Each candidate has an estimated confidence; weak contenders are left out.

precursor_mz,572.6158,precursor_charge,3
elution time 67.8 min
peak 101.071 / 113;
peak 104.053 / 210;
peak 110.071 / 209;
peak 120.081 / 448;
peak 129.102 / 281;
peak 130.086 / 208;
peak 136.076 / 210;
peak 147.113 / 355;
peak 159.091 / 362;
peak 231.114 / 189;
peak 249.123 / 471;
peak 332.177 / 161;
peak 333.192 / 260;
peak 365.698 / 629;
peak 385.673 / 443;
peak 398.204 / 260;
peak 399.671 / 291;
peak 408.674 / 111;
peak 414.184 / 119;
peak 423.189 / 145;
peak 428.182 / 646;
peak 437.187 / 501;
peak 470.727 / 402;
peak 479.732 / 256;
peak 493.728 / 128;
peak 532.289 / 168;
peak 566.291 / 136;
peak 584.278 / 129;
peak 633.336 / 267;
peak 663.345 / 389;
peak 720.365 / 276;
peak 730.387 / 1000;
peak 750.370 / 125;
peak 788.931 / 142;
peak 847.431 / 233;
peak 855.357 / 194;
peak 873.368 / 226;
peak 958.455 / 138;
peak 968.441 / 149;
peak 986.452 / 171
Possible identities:
- EFMDRHGIPTAQWK (confidence 99%)
Mods: none; Elemental formula: C77H114N22O21S; Calculated mass: 1714.8250 Da; Share of listed intensity explained: 74%; Bonds covered: 8 of 13; Protein's organism: Homo sapiens; Precursor neutral mass: 1714.826 Da; Order not shown by the fragments: E1-F2, M3-H6, A11-Q12
Matched peaks: 147.113 [y1 +K], 333.192 [y2 +W], 532.289 [y4 +AQ], 633.336 [y5 +T], 730.387 [y6 +P], 365.698 [y6^2], 720.365 [y12^2], 408.674 [b6^2], 873.368 [b7 +G], 437.187 [b7^2], 986.452 [b8 +I], 493.728 [b8^2], 129.102 [y1-18], 130.086 [y1-17], 399.671 [b6-18^2], 855.357 [b7-18], 428.182 [b7-18^2], 968.441 [b8-18], 249.123 [a2], 958.455 [a8], 398.204 [int PTAQ], 584.278 [int PTAQW], 101.071 [Imm-Q], 104.053 [Imm-M], 110.071 [Imm-H], 120.081 [Imm-F], 159.091 [Imm-W]

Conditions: This sample is of Homo sapiens origin. The sample: method: Q Exactive, LC-MS/MS. Enzyme used for proteolysis: trypsin. Peptides were fragmented with HCD.